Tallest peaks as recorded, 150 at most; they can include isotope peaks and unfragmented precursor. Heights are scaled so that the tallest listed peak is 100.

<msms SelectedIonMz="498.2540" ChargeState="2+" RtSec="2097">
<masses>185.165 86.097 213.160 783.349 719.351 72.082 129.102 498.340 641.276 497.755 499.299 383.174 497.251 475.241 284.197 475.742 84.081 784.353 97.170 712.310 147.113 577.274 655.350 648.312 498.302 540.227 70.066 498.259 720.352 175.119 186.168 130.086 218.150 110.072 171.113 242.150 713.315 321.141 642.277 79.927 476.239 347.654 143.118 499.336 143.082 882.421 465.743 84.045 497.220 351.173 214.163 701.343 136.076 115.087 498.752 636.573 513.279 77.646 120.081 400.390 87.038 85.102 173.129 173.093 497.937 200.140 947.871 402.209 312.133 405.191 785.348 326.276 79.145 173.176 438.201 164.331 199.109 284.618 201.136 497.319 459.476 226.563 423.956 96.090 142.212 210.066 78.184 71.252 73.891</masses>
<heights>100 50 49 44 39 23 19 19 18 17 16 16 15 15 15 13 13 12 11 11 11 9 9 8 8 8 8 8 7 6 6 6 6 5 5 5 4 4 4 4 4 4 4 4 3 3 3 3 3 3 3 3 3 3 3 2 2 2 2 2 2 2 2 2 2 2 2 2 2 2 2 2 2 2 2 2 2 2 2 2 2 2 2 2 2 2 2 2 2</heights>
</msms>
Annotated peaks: 175.119: y1+ +R, 540.227: y4+ +AM[Oxidation]M[Oxidation], 641.276: y5+ +T, 321.141: y5++, 712.310: y6+ +A, 783.349: y7+ +A, 882.421: y8+ +V, 213.160: b2+ +LV, 284.197: b3+ +A, 405.191: y3-CH4SO+, 577.274: y5-CH4SO+, 312.133: y5-H2O++, 648.312: y6-CH4SO+, 347.654: y6-H2O++, 719.351: y7-CH4SO+, 383.174: y7-H2O++, 185.165: a2+, 115.087: internal AA-CO, 143.082: internal AA, 143.118: internal VA-CO, 171.113: internal VA, 173.093: internal AT, 242.150: internal VAA, 72.082: immonium V, 86.097: immonium L/I, 186.168: a2+ isotope, 214.163: b2+ isotope, 642.277: y5+ isotope, 713.315: y6+ isotope, 720.352: y7-CH4SO+ isotope, 784.353: y7+ isotope
Top hit: LVAATAM[Oxidation]M[Oxidation]R [99%]
Modifications: oxidation on M7 and oxidation on M8
Formula: C40H74N12O13S2
Monoisotopic mass: 994.4940 Da
Precursor error: -0.5 ppm
Matched intensity: 62%
Bond coverage: 6 of 8
Measured neutral mass: 994.493 Da

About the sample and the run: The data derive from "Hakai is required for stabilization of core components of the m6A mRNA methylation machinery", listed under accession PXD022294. The sample was sourced from Drosophila melanogaster. Recorded for this sample: strain: S2R+; material: cells; genotype: control knockdown (lacZ dsRNA). For digestion, trypsin was used. Instrument and fragmentation method: Q Exactive Plus, HCD.